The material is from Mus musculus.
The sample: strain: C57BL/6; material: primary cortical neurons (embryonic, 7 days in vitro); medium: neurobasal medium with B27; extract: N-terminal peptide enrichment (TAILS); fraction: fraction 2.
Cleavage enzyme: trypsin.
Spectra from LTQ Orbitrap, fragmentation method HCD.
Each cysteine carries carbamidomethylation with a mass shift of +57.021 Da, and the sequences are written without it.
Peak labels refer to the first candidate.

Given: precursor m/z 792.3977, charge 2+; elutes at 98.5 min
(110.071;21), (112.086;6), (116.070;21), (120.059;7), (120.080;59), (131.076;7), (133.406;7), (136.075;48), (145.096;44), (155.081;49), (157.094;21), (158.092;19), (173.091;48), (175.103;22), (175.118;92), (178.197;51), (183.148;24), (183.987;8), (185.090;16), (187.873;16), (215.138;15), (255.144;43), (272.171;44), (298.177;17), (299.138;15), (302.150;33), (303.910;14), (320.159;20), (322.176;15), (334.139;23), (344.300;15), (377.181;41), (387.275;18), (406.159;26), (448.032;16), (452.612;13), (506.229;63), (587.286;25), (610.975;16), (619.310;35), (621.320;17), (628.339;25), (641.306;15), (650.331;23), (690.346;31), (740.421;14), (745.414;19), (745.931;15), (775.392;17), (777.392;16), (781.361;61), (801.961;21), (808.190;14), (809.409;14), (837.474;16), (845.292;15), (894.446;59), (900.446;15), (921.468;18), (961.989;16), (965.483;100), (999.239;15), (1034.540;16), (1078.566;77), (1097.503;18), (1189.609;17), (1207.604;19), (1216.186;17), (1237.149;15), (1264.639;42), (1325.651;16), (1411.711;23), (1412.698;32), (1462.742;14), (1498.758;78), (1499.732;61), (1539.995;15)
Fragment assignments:
mz,ion
175.118,y1
272.171,y2
650.331,y5
781.361,y6
894.446,y7
965.483,y8
1078.566,y9
1207.604,y10
1264.639,y11
1411.711,y12
1498.758,y13
173.091,b2
320.159,b3
377.181,b4
506.229,b5
619.310,b6
690.346,b7
158.092,y1-NH3
255.144,y2-NH3
1189.609,y10-H2O
155.081,b2-H2O
302.150,b3-H2O
145.096,a2
334.139,internal-FGE
112.086,R-NH3 immonium
120.080,F immonium
136.075,Y immonium
Ranked matches: {"(me2)-GSFGELALMYNTPR": "90%"}
Modifications: dimethylation on the N-terminus
Chemical formula: C71H110N18O21S
Monoisotopic mass: 1582.7814 Da
Mass error: -0.3 ppm
Intensity explained: 57%
Measured neutral mass: 1582.781 Da
Order not shown by the fragments: Y10-T12